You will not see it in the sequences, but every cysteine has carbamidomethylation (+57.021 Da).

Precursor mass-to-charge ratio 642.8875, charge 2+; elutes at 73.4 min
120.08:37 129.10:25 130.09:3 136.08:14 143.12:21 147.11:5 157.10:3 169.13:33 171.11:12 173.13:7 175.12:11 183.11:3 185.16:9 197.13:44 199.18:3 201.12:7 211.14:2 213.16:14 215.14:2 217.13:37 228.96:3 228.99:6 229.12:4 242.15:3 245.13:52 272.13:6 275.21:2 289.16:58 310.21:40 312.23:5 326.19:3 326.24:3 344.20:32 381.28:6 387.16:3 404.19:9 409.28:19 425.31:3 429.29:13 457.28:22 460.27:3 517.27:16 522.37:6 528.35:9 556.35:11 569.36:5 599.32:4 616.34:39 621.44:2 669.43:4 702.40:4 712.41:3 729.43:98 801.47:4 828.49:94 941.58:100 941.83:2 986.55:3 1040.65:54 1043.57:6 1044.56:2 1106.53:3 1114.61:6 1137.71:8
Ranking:
* FPVLVIVLDNR	firm, 99%
PTMs: none
Calculated monoisotopic mass: 1283.7602 Da
Precursor mass error: +0.2 ppm
Share of listed intensity explained: 85%
Bonds covered: 10 of 10
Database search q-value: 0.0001
Order taken from the database: none
Fragment assignments: 941.58 is y8 | 729.43 is y6 | 828.49 is y7 | 289.16 is y2 | 1040.65 is y9 | 245.13 is b2 | 197.13 is internal PV | 310.21 is internal PVL | 616.34 is y5 | 217.13 is a2 | 120.08 is imm(F) | 169.13 is internal PV-CO | 344.20 is b3 | 457.28 is b4 | 409.28 is internal PVLV | 517.27 is y4 | 213.16 is internal VL | 429.29 is a4 | 175.12 is y1 | 556.35 is b5 | 185.16 is internal VL-CO | 528.35 is a5 | 404.19 is y3 | 1137.71 is y10 | 201.12 is internal LD-CO | 272.13 is y2-NH3 | 569.36 is y10^2+ | 312.23 is internal VLV | 229.12 is internal LD | 669.43 is b6 | 599.32 is y5-NH3 | 326.19 is b3-H2O | 425.31 is internal VLVI | 712.41 is y6-NH3 | 326.24 is internal LVI | 387.16 is y3-NH3
Likely interfering peptide: AVAGGGAVEIEIAK (2+, m/z 642.86): 147.11 is y1 | 171.11 is b2 | 242.15 is b3 | 460.27 is y4 | 702.40 is y6 | 801.47 is y7 | 986.55 is y10 | 1043.57 is y11 | 1114.61 is y12

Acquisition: Proteolytic enzyme: trypsin. For these measurements the instrument was Orbitrap Exploris 480 and fragmentation was done by HCD.